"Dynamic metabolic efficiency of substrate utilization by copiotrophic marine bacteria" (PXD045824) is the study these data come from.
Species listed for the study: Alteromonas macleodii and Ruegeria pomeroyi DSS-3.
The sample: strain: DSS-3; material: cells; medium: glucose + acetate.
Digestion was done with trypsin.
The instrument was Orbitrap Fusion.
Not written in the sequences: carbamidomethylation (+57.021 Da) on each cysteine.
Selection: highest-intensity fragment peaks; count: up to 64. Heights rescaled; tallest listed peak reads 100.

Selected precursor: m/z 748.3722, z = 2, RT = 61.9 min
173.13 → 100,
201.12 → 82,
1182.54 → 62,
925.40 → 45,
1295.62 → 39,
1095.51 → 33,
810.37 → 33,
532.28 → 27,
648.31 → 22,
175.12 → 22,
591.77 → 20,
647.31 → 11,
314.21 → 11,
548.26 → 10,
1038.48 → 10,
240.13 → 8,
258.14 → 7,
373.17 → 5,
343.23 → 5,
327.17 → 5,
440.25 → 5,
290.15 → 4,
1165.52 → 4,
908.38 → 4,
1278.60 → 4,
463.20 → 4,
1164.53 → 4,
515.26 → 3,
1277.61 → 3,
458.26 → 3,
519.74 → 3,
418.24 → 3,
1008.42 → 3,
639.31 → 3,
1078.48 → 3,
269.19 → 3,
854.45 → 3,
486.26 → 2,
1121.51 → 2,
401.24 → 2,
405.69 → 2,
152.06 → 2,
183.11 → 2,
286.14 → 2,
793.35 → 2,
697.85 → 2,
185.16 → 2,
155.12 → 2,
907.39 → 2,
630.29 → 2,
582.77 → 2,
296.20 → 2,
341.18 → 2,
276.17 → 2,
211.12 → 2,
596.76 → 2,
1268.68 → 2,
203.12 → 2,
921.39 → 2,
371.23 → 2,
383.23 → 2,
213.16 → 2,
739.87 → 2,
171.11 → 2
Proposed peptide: TVLSGIDYDNKDR, confident
Modified residues: none
Formula: C63H102N18O24
Error: -1.1 ppm
Source protein: NDP-polyphosphate phosphotransferase 3 (SPO1727, Q5LSN8)
Location: 270-282
Labelled peaks: 171.11 (int GI) | 173.13 (a2) | 175.12 (y1) | 183.11 (b2-H2O) | 185.16 (int VL-CO) | 201.12 (b2) | 213.16 (int VL) | 240.13 (int LSG-H2O) | 258.14 (int LSG) | 286.14 (int GID) | 290.15 (y2) | 296.20 (b3-H2O) | 314.21 (b3) | 371.23 (int LSGI) | 373.17 (int SGID) | 383.23 (b4-H2O) | 401.24 (b4) | 405.69 (y6++) | 418.24 (y3) | 440.25 (b5-H2O) | 458.26 (b5) | 463.20 (y7++) | 515.26 (y4-NH3) | 519.74 (y8++) | 532.28 (y4) | 548.26 (y9++) | 582.77 (y10-H2O++) | 591.77 (y10++) | 630.29 (y5-NH3) | 639.31 (y11-H2O++) | 647.31 (y5) | 648.31 (y11++) | 697.85 (y12++) | 793.35 (y6-NH3) | 810.37 (y6) | 907.39 (y7-H2O) | 908.38 (y7-NH3) | 925.40 (y7) | 1038.48 (y8) | 1078.48 (y9-NH3) | 1095.51 (y9) | 1164.53 (y10-H2O) | 1165.52 (y10-NH3) | 1182.54 (y10) | 1277.61 (y11-H2O) | 1278.60 (y11-NH3) | 1295.62 (y11)